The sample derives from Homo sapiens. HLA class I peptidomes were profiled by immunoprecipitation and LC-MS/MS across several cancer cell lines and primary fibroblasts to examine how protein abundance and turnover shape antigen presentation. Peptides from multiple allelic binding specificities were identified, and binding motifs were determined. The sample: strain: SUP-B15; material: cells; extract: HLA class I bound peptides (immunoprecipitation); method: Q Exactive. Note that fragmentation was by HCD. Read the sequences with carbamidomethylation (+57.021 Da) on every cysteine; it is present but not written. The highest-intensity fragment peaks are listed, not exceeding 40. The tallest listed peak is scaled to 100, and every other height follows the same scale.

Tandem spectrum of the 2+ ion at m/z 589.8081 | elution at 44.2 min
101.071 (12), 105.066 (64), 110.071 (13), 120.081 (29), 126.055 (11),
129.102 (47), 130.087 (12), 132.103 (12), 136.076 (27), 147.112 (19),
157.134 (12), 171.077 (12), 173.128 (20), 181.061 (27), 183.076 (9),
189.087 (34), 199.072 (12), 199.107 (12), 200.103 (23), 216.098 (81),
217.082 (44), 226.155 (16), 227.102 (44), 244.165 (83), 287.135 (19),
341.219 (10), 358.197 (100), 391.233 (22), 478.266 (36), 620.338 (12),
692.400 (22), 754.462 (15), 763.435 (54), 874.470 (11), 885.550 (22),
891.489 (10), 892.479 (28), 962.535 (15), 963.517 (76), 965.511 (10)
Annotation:
mz,ion
147.11,y1
244.17,y2
391.23,y3
478.27,y4
692.40,y6
763.44,y7
892.48,y8
963.52,y9
216.10,b2
287.14,b3
129.10,y1-H2O
130.09,y1-NH3
226.16,y2-H2O
874.47,y8-H2O
199.07,b2-NH3
200.10,internal QA
101.07,Q immonium
120.08,F immonium
Candidates, best first:
#1 SQAQ[+0.9840]ATISFPK (confidence 0.99)
Calculated mass: 1177.5979 Da | Matched intensity: 53% | Protein: Cell division control protein 6 homolog (CDC6, Q99741) | Protein positions: 6-16 | Neutral mass: 1177.602 Da